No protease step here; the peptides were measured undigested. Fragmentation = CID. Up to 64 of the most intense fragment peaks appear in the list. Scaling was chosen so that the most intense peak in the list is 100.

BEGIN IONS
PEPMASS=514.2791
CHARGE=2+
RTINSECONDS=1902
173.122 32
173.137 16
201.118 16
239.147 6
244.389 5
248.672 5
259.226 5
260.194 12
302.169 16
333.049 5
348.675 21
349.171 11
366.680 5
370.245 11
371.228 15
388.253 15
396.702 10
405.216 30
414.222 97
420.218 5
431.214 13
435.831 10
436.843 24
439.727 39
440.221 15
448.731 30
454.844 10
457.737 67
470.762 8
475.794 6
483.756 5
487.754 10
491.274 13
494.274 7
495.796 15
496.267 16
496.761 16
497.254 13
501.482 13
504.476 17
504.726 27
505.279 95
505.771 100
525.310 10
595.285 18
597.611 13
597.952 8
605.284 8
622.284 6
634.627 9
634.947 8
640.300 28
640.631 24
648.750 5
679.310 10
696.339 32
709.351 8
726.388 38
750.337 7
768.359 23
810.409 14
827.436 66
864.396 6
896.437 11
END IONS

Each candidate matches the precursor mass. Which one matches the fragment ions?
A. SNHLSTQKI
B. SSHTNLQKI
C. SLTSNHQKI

C (SLTSNHQKI).

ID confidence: almost certain
Assigned peaks:
- precursor-NH3++, 505.771
- y7++, 414.222
- precursor-H2O++, 505.279
- y7, 827.436
- b8-H2O++, 439.727
- y6, 726.388
- b8++, 448.731
- y7-H2O++, 405.216
- b6, 640.300
- b7, 768.359
- b3, 302.169
- b2, 201.118
- y3, 388.253
- b8-NH3++, 440.221
- y3-NH3, 371.228
- y7-NH3, 810.409
- y2, 260.194
- y3-H2O, 370.245
- b8, 896.437
- y4, 525.310
- y8++, 470.762
- y6-NH3, 709.351
- b7-H2O, 750.337
- b6-H2O, 622.284